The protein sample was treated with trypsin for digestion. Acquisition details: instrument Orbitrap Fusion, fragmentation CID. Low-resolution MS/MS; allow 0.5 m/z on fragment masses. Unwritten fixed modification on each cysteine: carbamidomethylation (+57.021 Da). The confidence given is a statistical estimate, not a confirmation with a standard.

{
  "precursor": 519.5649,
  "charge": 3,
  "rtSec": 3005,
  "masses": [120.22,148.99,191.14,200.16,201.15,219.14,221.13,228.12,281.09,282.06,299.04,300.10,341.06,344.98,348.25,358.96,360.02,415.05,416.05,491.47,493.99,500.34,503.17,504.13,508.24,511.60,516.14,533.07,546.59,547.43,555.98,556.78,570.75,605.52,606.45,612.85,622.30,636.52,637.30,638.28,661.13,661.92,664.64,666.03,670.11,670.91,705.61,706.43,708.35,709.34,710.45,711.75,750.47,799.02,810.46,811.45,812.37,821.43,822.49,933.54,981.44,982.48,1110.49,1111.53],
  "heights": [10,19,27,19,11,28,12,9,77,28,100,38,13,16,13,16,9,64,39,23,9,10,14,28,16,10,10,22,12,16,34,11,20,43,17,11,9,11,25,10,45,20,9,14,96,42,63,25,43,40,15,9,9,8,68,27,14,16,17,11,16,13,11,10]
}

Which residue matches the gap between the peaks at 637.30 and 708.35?
Between the peaks lies a gap of 71.05, matching alanine (A), for which the residue mass is 71.04.

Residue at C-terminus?
Histidine, H.

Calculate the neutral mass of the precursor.
M = (m/z − 1.00728) × 3 = 1555.673 Da.

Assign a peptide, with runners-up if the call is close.
FAEVECLAESHQH (confidence 99%)

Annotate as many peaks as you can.
191.14	a2
219.14	b2
348.25	b3
491.47	y8 2+
508.24	y4
555.98	y9 2+
605.52	y10 2+
637.30	y5
638.28	y5 isotope
670.11	y11 2+
705.61	y12 2+
708.35	y6
821.43	y7
981.44	y8
1110.49	y9

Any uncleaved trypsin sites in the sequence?
No missed sites.

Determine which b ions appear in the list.
b2 and b3.

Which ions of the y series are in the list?
y4, y5, y6, y7, y8, y9, y10, y11 and y12.

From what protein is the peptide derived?
Chromodomain-helicase-DNA-binding protein 4 (CHD4, Q14839), residues 1822 to 1834.